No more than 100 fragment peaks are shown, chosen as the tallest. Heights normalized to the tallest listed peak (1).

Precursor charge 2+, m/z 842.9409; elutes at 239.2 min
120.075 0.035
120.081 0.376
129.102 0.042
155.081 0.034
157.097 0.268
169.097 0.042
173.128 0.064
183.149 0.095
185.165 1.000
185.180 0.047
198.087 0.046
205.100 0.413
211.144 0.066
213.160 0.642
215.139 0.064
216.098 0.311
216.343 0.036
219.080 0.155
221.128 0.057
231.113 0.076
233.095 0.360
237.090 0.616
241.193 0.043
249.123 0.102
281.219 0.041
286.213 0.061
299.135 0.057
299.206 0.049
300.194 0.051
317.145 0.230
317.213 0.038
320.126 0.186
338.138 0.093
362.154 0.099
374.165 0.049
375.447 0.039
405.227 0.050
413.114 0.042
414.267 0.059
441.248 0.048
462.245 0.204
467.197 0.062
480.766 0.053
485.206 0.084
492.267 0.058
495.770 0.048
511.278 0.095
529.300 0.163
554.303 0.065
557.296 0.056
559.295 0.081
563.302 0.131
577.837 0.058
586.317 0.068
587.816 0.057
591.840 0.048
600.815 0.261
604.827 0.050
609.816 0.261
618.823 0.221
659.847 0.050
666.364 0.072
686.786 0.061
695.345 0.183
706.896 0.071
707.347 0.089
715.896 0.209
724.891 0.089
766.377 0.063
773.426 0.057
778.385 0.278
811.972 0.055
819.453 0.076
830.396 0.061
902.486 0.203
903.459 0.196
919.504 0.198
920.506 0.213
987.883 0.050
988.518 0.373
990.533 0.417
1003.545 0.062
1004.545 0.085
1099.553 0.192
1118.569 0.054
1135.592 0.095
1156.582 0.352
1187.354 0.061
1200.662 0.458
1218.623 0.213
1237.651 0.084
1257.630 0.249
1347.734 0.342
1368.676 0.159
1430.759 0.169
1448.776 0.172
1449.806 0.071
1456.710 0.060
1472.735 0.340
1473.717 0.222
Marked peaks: y2 +MS 237.090, y3 +T 338.138, y4 +F 485.206, y6 +PI 695.345, y7 +A 766.377, y10 +PVH 1099.553, y11 +G 1156.582, y12 +T 1257.630, y14 +SQ 1472.735, b2 +LV 213.160, b3 +S 300.194, b5 +QT 529.300, b6 +G 586.317, b9 +PVH 919.504, b10 +A 990.533, b10 2+ 495.770, b12 +PI 1200.662, b13 +F 1347.734, b14 +T 1448.776, b14 2+ 724.891, y2-H2O 219.080, y3-H2O 320.126, y4-H2O 467.197, y13-NH3 1368.676, b5-H2O 511.278, b9-NH3 902.486, b12-H2O 2+ 591.840, b14-H2O 1430.759, b14-H2O 2+ 715.896, a2 185.165, internal GP 155.081, internal AP 169.097, internal PI-CO 183.149, internal SQ-H2O 198.087, internal TM-CO 205.100, internal PI 211.144, internal SQ 216.098, internal FT-CO 221.128, internal FT-H2O 231.113, internal TM 233.095, internal FT 249.123, internal SQT-H2O 299.135, internal SQT 317.145, internal SQTG 374.165, internal PVHA 405.227, imm F 120.081, b9 iso1 920.506
Plausible peptides:
* LVSQTGPVHAPIFTMS	almost certain
PTMs: none
Formula: C76H121N19O22S
Error: +1.1 ppm
Species: Homo sapiens
Residues the ladder does not order: L1-V2, P7-H9, P11-I12, M15-S16

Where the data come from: The sample analysed here came from Homo sapiens. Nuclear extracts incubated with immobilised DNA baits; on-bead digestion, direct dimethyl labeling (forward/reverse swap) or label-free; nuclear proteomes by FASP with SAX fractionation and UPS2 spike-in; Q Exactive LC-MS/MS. Sample conditions: material: peripheral blood mononuclear cell nuclear extract; treatment: none (nuclear proteome); extract: nuclear extract, FASP digest; method: label-free, SAX fractionation; fraction: SAX pH 11. Which fragmentation method? HCD.